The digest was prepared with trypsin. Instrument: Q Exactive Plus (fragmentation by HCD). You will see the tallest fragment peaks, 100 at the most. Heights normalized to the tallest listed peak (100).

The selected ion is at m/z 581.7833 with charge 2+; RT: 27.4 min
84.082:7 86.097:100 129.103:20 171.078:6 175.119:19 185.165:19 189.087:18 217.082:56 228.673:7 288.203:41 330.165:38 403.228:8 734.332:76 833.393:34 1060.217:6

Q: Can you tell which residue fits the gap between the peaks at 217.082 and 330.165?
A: Peak-to-peak difference 113.083; matches leucine or isoleucine (L/I), residue mass 113.084.

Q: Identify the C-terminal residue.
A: Residue: arginine (R).

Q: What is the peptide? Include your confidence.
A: TDLVSEDDLR, probability 0.99

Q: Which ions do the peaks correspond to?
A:
86.097  immonium L/I
734.332  y6
217.082  b2
288.203  y2
330.165  b3
833.393  y7
175.119  y1
189.087  a2
403.228  y3

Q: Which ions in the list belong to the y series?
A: y1, y2, y3, y6 and y7.

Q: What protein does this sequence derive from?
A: Low-affinity zinc transport protein (CCNA_00323, A0A0H3C3B1), residues 163 to 172.